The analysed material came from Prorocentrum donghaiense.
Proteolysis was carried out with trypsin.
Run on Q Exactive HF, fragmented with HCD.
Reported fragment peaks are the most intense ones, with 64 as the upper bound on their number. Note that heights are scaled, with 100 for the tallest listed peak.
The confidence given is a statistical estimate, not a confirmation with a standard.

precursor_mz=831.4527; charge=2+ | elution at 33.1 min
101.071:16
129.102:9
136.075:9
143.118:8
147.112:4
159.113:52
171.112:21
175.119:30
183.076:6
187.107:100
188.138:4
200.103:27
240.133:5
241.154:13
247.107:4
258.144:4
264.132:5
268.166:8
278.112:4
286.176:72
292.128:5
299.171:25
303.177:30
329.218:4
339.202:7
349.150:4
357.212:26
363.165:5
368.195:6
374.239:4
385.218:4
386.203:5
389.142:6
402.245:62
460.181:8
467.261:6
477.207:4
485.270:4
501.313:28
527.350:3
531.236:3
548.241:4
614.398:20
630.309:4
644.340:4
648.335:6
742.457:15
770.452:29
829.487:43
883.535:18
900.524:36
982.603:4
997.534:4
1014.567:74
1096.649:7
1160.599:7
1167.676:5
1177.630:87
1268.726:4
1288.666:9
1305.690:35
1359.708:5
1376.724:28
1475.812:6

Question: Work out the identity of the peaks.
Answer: b2 = 187.107; y10 = 1177.630; y9 = 1014.567; b3 = 286.176; y3 = 402.245; a2 = 159.113; y7 = 829.487; y8 = 900.524; y11 = 1305.690; y1 = 175.119; y2 = 303.177; y12 = 1376.724; y4 = 501.313; int. AQ = 200.103; b4 = 357.212; int. VAQ = 299.171; int. VA = 171.112; y5 = 614.398; imm Q = 101.071; y6 = 742.457; y11-NH3 = 1288.666; imm Y = 136.075; b3-H2O = 268.166; int. VA-CO = 143.118; b4-H2O = 339.202; y10-NH3 = 1160.599; b6 = 648.335; b5-H2O = 467.261; int. QY-CO = 264.132; int. QY = 292.128; int. AQY = 363.165; b5 = 485.270; y9-NH3 = 997.534; int. YNA = 349.150; int. YN = 278.112; int. AQYN = 477.207; a4 = 329.218; y3-NH3 = 385.218; y11-H2O(2+) = 644.340

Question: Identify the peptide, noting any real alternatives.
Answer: SVVAQYNASQLVVQR
Posterior probability: 99%

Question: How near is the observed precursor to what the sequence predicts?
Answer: The error is +0.7 ppm relative to the theoretical m/z of 831.4521.